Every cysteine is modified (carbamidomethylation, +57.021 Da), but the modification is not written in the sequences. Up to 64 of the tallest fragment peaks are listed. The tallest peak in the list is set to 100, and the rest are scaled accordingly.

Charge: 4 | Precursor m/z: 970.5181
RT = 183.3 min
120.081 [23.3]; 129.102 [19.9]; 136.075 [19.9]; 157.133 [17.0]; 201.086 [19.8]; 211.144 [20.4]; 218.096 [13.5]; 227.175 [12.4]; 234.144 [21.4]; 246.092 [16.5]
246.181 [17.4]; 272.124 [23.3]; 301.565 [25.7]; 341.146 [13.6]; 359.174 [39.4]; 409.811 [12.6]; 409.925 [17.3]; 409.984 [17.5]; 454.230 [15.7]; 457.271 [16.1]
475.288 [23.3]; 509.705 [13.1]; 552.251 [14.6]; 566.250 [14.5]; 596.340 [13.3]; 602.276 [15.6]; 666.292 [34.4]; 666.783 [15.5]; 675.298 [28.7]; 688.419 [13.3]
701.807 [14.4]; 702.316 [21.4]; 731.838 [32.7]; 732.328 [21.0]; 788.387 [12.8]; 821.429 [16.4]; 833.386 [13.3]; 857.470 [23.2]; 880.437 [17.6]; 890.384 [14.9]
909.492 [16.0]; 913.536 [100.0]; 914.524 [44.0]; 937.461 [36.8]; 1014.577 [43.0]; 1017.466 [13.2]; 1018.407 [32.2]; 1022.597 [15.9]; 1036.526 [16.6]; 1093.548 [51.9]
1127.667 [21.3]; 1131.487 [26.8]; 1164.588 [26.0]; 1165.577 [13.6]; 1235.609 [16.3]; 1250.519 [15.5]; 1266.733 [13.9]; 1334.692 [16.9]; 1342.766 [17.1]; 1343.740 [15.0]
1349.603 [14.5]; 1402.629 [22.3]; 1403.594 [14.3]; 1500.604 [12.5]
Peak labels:
ion	m/z
y1-H2O	129.102
a2	157.133
y2	246.181
internal-AEA	272.124
internal-PQD	341.146
internal-PQDI	454.230
y8 2+	457.271
b9 2+	509.705
b10 2+	566.250
internal-PILNSA	596.340
b12 2+	666.292
y6	688.419
b13 2+	701.807
y8	913.536
y9	1014.577
b9	1018.407
y10	1127.667
b10	1131.487
y12	1342.766
b13	1402.629
Best candidate: AIKDECDADLAEAIPILNSALEALNTLTPQDITIVK [90%]
Mods: only the fixed ones
Chemical formula: C169H284N42O59S
Theoretical neutral mass: 3878.0235 Da
Share of listed intensity explained: 36%
Backbone bonds with an ion: 10 of 35
Source protein: EF-hand domain-containing protein (DPMN_184679, A0A9D4I6L5)
Residues: 1964-1999
Neutral mass: 3878.043 Da

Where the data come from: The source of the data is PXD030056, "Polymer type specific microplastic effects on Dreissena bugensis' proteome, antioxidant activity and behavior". Origin (species): Dreissena rostriformis bugensis. Experimental condition: material: digestive gland. The digesting enzyme was trypsin. Instrument for these spectra: Q Exactive HF-X.